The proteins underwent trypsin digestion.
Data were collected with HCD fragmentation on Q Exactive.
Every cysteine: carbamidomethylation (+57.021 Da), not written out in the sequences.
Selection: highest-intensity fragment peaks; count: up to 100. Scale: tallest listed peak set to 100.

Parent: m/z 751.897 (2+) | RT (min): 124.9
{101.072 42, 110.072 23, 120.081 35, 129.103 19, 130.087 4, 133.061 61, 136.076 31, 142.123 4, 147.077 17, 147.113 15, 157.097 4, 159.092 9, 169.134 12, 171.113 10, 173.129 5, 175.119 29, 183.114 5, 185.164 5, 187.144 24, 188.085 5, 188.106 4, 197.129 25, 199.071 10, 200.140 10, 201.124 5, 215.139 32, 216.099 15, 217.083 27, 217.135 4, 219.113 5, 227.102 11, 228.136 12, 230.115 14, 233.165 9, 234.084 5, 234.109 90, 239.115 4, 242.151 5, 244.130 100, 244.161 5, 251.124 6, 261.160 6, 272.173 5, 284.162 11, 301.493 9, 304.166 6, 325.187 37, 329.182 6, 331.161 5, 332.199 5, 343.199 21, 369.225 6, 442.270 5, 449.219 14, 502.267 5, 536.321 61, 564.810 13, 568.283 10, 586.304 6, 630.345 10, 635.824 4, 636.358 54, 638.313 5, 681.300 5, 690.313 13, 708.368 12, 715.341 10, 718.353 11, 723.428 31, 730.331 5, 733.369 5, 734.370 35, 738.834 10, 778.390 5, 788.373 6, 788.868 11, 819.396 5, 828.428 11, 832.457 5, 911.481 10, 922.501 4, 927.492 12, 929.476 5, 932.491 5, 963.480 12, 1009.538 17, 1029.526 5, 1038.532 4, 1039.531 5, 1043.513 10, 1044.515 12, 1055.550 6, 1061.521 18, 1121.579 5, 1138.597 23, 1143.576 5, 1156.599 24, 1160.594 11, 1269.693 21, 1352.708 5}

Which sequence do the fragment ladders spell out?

Taking the precursor at m/z 751.897 with its charge of 2+, we get a neutral mass of 1501.779 Da.

y fragments, read from the C-terminus, starting with one water and one proton (19.018):
y1 133.061: +114.043 = N
y2 234.109: +101.048 = T
y? 718.353: +484.244 = a gap, not read here
y? 819.396: +101.043 = T
y? 932.491: +113.095 = L/I
y? 1061.521: +129.030 = E
y? 1160.594: +99.073 = V
How far from the last y ion to MH+? 342.19 = perhaps R + W (order unknown)

b-ion series, N-terminus onward, starting at 1.007 (a proton):
b2 215.139: +214.132 = perhaps L/I + T (order unknown)
b3 343.199: +128.060 = Q
b4 442.270: +99.071 = V
b? 922.501: +480.231 = a gap, not read here
b? 1009.538: +87.037 = S
b? 1156.599: +147.061 = F
b? 1269.693: +113.094 = L/I
The gap from the last b ion to the whole peptide (MH+, less water) is 215.08, which corresponds to perhaps N + T, or Q + S (order unknown)

Between the cleavages of b 922.501 and y 718.353, by the precursor mass: 137.06 = H

These steps get as far as {214.132}QVELTHSFLTN, leaving the gaps open. I and L are not distinguished.

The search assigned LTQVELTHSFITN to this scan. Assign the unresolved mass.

Gap 214.132 -> LT (214.132)
Calculated mass 1501.778 Da; observed 1501.779 Da.

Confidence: 99%
Fragment matches: 133.061 y1 | 234.109 y2 | 718.353 y6 | 819.396 y7 | 932.491 y8 | 1061.521 y9 | 1160.594 y10 | 215.139 b2 | 343.199 b3 | 442.270 b4 | 922.501 b8 | 1009.538 b9 | 1156.599 b10 | 1269.693 b11 | 216.099 y2-H2O | 217.083 y2-NH3 | 329.182 y3-H2O | 1043.513 y9-H2O | 1044.515 y9-NH3 | 1143.576 y10-NH3 | 635.824 y11-H2O 2+ | 197.129 b2-H2O | 325.187 b3-H2O | 1138.597 b10-H2O | 1352.708 b12-H2O | 187.144 a2 | 101.072 immonium Q | 110.072 immonium H | 120.081 immonium F